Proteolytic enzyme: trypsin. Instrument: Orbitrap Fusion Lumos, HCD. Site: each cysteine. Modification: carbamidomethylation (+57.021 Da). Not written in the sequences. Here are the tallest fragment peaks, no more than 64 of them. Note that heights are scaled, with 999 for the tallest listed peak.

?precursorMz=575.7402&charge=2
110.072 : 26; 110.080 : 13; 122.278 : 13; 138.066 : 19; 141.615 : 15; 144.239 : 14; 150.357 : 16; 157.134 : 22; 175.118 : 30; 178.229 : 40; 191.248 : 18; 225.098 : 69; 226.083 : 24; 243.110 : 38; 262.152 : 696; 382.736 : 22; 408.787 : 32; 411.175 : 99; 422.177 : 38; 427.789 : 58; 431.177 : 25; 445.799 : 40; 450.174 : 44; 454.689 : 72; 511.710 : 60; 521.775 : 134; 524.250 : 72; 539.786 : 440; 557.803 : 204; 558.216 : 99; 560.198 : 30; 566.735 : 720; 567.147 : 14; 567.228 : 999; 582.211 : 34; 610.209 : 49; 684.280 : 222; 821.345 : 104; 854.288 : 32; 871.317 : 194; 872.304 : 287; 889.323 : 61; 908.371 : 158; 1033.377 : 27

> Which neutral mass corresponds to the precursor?
Take the m/z, subtract 1.00728, multiply what remains by 2, and you get 1149.466 Da.

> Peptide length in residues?
Its length is 9 residues.

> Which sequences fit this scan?
QNSHCFDSR - confident, 99%

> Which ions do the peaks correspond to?
y1 (175.118), y2 (262.152), y4 (524.250), y5 (684.280), y6 (821.345), y6^2 (411.175), y7 (908.371), y7^2 (454.689), y8^2 (511.710), b2 (243.110), b7 (889.323), b2-18 (225.098), b2-17 (226.083), b4-17 (450.174), b5-17 (610.209), b7-18 (871.317), b7-17 (872.304), precursor-18^2 (566.735), precursor-17^2 (567.228), internal-HCFD (560.198), Imm-H (110.072)

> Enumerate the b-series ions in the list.
b2 and b7.

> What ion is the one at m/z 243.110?
The ion b2 gives the peak at m/z 243.110; it corresponds to the first 2 residues (QN), charge 1+.